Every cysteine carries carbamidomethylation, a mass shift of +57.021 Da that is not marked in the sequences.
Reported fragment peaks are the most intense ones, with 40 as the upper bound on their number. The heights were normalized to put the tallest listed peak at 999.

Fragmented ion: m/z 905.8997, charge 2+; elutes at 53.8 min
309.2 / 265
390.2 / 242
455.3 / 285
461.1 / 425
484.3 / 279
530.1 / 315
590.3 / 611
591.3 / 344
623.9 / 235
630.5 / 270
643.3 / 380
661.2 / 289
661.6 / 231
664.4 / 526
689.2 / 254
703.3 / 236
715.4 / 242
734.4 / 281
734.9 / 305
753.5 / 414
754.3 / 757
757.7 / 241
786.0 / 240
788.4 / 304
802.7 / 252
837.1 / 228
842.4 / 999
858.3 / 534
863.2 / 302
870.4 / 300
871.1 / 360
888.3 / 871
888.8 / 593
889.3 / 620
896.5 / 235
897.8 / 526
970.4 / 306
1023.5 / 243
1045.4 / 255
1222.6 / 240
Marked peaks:
- y3, 390.2
- y4, 461.1
- y5, 590.3
- y6, 753.5
- b7, 788.4
- precursor-NH3^2, 897.8
- y9, 1023.5
First choice: IEAQCADQAAYEASQR (prob. 90%)
Mods: only the fixed ones; Calculated monoisotopic mass: 1809.7952 Da; Precursor mass error: -5.7 ppm; Matched intensity: 19%; Organism: Prymnesium parvum; Neutral mass: 1809.785 Da; Residues whose order the peaks leave open: I1-D7, Q8-A10, S14-R16

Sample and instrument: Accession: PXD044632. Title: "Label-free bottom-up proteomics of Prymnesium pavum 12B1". The sample under study is from Prymnesium parvum. The sample: strain: 12B1; material: lyophilized cell pellet; extract: tryptic peptides (urea/SDS lysate). Proteolysis was carried out with trypsin. The instrument in this experiment was Orbitrap Fusion; ions were fragmented by CID. MS2 resolution: low (0.5 m/z tolerance).